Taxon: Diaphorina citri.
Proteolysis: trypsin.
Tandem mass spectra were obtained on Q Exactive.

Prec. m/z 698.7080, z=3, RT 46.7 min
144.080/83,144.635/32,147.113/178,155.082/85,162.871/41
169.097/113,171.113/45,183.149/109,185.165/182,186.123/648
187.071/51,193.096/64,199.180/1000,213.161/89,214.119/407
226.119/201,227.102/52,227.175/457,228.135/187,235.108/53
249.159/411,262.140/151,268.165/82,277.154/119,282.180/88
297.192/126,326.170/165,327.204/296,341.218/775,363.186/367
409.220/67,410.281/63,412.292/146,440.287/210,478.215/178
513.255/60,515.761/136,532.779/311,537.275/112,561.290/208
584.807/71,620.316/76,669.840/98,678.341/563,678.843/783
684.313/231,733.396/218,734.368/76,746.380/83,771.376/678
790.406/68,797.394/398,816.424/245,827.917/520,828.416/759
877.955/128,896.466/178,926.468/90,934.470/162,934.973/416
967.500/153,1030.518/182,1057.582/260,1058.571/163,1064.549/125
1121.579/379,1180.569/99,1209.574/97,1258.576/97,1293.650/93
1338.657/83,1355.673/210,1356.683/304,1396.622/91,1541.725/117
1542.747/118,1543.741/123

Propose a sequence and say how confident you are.
IINVIGEPIDERGPIDTDK - 0.99

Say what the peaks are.
ion	m/z
a_2	199.180
y_12^2 iso1	678.843
b_3	341.218
y_15^2 iso1	828.416
y_14^2	771.376
y_12^2	678.341
y_15^2	827.917
b_2	227.175
y_3	363.186
y_12 iso1	1356.683
int(INV)	327.204
y_12	1355.673
b_4	440.287
y_9	1030.518
y_4	478.215
y_1	147.113
int(PID)	326.170
y_17^2	934.470
y_2	262.140
a_4	412.292
y_9^2	515.761
y_14	1541.725
y_12-NH3	1338.657
int(GPI)	268.165
Further peaks fit a co-eluting peptide: YLGPAVLM[Oxidation]QAYR/2 at m/z 699.37, with b_2 277.154, y_3 409.220, y_4 537.275, y_5 684.313, y_6 797.394, y_7 896.466, y_8 967.500, y_9 1064.549, y_10 1121.579